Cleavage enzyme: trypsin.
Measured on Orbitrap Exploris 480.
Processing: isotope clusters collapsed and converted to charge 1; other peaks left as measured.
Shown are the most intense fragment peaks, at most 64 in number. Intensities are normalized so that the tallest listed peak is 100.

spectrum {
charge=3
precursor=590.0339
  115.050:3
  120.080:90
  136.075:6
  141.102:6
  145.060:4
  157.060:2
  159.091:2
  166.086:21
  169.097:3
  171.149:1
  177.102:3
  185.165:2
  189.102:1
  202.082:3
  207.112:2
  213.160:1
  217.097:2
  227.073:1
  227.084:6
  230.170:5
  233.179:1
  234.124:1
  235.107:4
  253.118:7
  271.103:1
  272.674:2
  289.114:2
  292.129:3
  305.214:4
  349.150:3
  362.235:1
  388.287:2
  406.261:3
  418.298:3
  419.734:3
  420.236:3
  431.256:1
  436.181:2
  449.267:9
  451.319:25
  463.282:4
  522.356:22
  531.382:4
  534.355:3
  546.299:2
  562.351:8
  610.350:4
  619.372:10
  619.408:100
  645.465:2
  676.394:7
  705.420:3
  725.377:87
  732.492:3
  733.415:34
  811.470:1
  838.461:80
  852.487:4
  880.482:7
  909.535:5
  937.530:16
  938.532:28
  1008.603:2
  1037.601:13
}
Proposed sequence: (+304.21)-TGFDLVVIPAK(+304.21)
Est. probability: 99%
Modified residues: a TMTpro tag on the N-terminus and a TMTpro tag on K11
Formula: C71[13C]14H140N14[15N]4O21
Calculated mass: 1767.0792 Da
Precursor mass error: +0.4 ppm
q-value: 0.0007
Measured neutral mass: 1767.080 Da
Residues the ladder does not order: none
Marked peaks: 451.32 (y1), 522.36 (y2), 619.41 (y3), 732.49 (y4), 406.26 (b1), 463.28 (b2), 610.35 (b3), 725.38 (b4), 838.46 (b5), 937.53 (b6), 909.54 (a6), 141.10 (int(PA-CO)), 169.10 (int(PA)), 185.17 (int(LV-CO)), 213.16 (int(LV)), 120.08 (imm(F)), 305.21 (whole tag)